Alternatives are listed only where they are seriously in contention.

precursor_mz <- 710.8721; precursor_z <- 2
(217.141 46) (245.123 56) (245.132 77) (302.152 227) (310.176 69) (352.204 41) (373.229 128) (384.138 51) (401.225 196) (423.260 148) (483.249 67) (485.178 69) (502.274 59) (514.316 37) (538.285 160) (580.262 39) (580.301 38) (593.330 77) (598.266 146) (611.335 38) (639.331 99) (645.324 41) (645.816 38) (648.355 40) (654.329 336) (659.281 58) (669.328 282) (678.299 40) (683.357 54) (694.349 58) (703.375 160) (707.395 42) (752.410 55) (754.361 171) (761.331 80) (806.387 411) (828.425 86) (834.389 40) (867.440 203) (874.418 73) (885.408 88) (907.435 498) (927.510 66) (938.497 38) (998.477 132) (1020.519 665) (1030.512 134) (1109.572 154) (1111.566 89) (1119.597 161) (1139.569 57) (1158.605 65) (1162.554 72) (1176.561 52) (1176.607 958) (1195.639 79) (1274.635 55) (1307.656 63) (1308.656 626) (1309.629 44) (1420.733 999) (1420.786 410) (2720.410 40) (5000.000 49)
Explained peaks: 1420.733 is p, 1176.607 is y10, 1020.519 is y8, 907.435 is y7, 806.387 is y6, 654.329 is y11++, 669.328 is y5, 302.152 is b3, 401.225 is b4, 1119.597 is y9, 538.285 is y4, 423.260 is y3, 998.477 is b9, 373.229 is a4, 1111.566 is b10, 245.132 is b2, 310.176 is y2, 1158.605 is y10-H2O, 1307.656 is y11, 1274.635 is b11, 752.410 is b7, 217.141 is a2, 645.324 is y11-H2O++, 645.816 is y11-NH3++, 580.301 is y10-NH3++
Proposed sequence: IMGVLTHMDLYK [0.99]
Cleavages seen: 11 of 11; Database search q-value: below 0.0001

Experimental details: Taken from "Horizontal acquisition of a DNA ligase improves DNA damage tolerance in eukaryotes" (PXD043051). Source species: Adineta vaga. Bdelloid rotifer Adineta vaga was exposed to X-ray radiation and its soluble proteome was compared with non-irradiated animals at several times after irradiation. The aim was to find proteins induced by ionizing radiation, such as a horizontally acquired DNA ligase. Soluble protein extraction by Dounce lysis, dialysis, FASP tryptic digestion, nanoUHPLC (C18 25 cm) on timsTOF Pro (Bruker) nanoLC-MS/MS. Sample conditions: material: whole animal soluble protein extract. Proteolysis was carried out with trypsin. The instrument used was timsTOF Pro.